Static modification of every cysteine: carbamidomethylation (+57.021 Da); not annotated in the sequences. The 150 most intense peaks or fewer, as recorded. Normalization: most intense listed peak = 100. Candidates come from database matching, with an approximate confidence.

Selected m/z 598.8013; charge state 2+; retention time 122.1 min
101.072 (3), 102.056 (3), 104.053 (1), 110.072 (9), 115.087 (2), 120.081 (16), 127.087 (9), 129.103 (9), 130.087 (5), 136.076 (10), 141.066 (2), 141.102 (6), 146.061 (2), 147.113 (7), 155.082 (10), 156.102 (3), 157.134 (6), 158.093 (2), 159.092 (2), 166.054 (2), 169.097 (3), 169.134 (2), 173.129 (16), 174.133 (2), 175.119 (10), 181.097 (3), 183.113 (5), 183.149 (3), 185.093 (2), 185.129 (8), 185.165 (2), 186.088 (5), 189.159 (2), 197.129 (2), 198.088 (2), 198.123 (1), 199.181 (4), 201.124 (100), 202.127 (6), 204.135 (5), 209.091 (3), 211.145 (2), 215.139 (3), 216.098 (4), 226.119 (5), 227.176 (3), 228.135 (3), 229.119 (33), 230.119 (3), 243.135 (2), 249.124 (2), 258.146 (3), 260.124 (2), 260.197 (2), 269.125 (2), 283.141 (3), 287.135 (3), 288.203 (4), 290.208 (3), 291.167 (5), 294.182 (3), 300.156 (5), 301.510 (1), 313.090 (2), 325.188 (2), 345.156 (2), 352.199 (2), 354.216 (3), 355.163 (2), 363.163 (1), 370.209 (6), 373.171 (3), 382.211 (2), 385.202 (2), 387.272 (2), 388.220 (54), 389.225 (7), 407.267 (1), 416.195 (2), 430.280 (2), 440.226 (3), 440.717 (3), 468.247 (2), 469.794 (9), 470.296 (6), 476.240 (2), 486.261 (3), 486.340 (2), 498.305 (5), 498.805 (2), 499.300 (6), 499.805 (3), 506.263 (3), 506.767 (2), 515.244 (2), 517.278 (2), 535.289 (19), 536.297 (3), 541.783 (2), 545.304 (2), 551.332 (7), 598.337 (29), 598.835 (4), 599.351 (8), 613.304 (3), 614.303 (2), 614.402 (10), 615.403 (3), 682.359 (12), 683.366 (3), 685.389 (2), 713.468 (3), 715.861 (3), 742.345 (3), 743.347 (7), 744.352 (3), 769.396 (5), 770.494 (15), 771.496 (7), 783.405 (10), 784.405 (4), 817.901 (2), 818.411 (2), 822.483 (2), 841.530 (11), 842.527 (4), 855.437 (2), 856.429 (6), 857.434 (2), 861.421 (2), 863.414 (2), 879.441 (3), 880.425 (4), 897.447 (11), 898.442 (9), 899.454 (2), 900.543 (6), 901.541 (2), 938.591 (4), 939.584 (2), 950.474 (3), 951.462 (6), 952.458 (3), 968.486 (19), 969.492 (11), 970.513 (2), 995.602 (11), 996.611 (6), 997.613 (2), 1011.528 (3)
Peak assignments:
147.113  y(1) +K
204.135  y(2) +G
291.167  y(3) +S
388.220  y(4) +P
535.289  y(5) +F
682.359  y(6) +F
783.405  y(7) +T
897.447  y(8) +N
968.486  y(9) +A
229.119  b(2) +DI
300.156  b(3) +A
515.244  b(5) +NT
129.103  y(1)-H2O
130.087  y(1)-NH3
370.209  y(4)-H2O
517.278  y(5)-H2O
879.441  y(8)-H2O
880.425  y(8)-NH3
440.226  y(8)-H2O^2
440.717  y(8)-NH3^2
950.474  y(9)-H2O
951.462  y(9)-NH3
201.124  a(2)
157.134  int IA-CO
158.093  int AN-CO
185.093  int PS
185.129  int IA
186.088  int AN
198.088  int NT-H2O
216.098  int NT
249.124  int TF
269.125  int ANT-H2O
287.135  int ANT
120.081  Imm-F
202.127  a(2) M+1
389.225  y(4) M+1
536.297  y(5) M+1
683.366  y(6) M+1
784.405  y(7) M+1
952.458  y(9)-NH3 M+1
969.492  y(9) M+1
First choice: DIANTFFPSGK - secure
Modified residues: none
Elemental formula: C55H81N13O17
Calculated monoisotopic mass: 1195.5873 Da
Mass error: +0.6 ppm
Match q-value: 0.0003

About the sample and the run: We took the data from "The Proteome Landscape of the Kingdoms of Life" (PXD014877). Recorded for this sample: organism: Gallus gallus; fraction: high-pH fraction 7. Peptides were produced with trypsin as the protease. Instrument: Q Exactive; fragmentation: HCD.